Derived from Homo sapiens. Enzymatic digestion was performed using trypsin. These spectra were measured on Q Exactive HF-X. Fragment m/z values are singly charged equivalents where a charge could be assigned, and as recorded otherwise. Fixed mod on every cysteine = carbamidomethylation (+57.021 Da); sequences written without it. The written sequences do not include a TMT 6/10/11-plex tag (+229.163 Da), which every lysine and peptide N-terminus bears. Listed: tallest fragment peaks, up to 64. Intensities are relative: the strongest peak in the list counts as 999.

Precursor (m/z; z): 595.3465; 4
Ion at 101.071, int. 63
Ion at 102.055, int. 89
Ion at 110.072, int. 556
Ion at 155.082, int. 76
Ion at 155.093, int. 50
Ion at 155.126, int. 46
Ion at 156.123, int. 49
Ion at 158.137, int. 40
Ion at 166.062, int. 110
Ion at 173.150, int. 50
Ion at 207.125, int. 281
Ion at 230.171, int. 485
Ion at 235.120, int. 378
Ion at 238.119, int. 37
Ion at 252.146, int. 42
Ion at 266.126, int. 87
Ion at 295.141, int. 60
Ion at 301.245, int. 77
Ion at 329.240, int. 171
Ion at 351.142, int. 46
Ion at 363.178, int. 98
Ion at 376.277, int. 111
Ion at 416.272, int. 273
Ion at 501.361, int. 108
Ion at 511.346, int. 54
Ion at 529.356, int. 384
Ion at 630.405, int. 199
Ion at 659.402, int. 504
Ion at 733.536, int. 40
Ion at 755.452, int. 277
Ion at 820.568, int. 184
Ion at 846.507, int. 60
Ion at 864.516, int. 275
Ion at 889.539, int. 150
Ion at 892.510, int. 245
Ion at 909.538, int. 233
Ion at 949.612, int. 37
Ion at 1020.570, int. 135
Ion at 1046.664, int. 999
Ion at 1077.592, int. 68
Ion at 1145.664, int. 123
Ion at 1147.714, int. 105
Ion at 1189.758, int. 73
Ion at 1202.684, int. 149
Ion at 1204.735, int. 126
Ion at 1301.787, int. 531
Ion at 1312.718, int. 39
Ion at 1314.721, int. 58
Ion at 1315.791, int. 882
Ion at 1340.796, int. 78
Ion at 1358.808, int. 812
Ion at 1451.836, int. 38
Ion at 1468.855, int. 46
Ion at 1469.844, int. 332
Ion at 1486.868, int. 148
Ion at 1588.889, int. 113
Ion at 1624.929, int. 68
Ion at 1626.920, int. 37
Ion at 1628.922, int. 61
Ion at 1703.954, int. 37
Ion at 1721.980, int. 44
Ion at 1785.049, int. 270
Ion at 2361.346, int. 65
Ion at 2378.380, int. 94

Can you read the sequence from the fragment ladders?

The precursor is at m/z 595.3465, its charge is 4+, and its neutral mass is 2377.357 Da.

y series, C-terminal end first, starting from the mass of water plus a proton (19.018):
y1 376.277: +357.259 = K(+229.16)
y2 733.536: +357.259 = K(+229.16)
y3 820.568: +87.032 = S
y4 949.612: +129.044 = E
y5 1046.664: +97.052 = P
y6 1147.714: +101.050 = T
y7 1204.735: +57.021 = G
y8 1301.787: +97.052 = P
y9 1358.808: +57.021 = G
y10 1486.868: +128.060 = Q
Mass difference, last y ion to MH+: 891.50 = a gap, left open

b series, N-terminal residue first, counted from a proton (1.007):
b1 329.240: +328.233 = V with the terminal +229.16
b2 416.272: +87.032 = S
b3 529.356: +113.084 = L/I
b5 755.452: +226.096 = a gap (could be E + P, in either order)
b6 892.510: +137.058 = H
b7 1020.570: +128.060 = Q
b8 1077.592: +57.022 = G

What the steps support is VSL[226.096 Da]HQGPGTPESKK; they leave the rest open. L is written for L/I.

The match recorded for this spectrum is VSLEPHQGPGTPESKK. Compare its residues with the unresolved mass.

Gap 226.096 -> EP (226.095)
The whole peptide comes to 2377.357 Da, against 2377.357 measured.

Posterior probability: 0.99
Ion assignments:
- 101.071: immonium Q
- 102.055: immonium E
- 110.072: immonium H
- 155.082: internal-GP
- 207.125: internal-PH-CO
- 230.171: cleaved tag
- 235.120: internal-PH
- 266.126: internal-HQ
- 301.245: a1
- 329.240: b1
- 363.178: internal-PHQ
- 376.277: y1
- 416.272: b2
- 501.361: a3
- 511.346: b3-H2O
- 529.356: b3
- 733.536: y2
- 755.452: b5
- 820.568: y3
- 864.516: a6
- 892.510: b6
- 949.612: y4
- 1020.570: b7
- 1046.664: y5
- 1077.592: b8
- 1147.714: y6
- 1204.735: y7
- 1301.787: y8
- 1340.796: y9-H2O
- 1358.808: y9
- 1468.855: y10-H2O
- 1469.844: y10-NH3
- 1486.868: y10
- 1703.954: y12-NH3
- 2378.380: prec